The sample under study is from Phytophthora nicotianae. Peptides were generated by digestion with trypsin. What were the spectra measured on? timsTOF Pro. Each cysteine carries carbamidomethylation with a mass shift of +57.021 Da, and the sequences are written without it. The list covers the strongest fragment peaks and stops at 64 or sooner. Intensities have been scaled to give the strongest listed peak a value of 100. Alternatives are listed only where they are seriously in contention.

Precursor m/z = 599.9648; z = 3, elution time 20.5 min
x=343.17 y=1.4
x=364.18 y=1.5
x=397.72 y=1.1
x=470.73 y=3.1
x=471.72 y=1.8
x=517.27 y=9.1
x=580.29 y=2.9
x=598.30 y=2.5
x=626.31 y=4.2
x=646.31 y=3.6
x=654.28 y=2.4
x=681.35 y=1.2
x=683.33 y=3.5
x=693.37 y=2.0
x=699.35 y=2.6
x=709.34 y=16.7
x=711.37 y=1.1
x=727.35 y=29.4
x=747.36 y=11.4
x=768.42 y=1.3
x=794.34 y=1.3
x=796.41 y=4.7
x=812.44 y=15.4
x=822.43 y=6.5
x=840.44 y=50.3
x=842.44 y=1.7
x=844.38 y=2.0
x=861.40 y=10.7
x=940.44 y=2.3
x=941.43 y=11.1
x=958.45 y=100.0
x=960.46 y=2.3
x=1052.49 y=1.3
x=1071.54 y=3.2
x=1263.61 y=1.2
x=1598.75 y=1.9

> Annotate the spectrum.
517.27 y5 | 646.31 y6 +E | 747.36 y7 +T | 861.40 y8 +N | 958.45 y9 +P | 1071.54 y10 +I | 343.17 b3 +GRE | 626.31 b5 +PW | 727.35 b6 +T | 364.18 b6++ | 840.44 b7 +I | 844.38 y8-NH3 | 940.44 y9-H2O | 941.43 y9-NH3 | 470.73 y9-H2O++ | 709.34 b6-H2O | 822.43 b7-H2O | 1263.61 b11-H2O | 654.28 internal-PNTEPD

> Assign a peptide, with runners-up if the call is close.
GREPWTIPNTEPDSAK
Reliability: very strong, 99%

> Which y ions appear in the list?
y5, y6, y7, y8, y9 and y10.

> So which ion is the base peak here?
The ion y9 accounts for m/z 958.45: the last 9 residues (PNTEPDSAK), charge 1+.

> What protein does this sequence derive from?
Electron transfer flavoprotein-ubiquinone oxidoreductase (L914_13662, W2IK50), residues 470 to 485 (not unique: other genes encoding it, 1).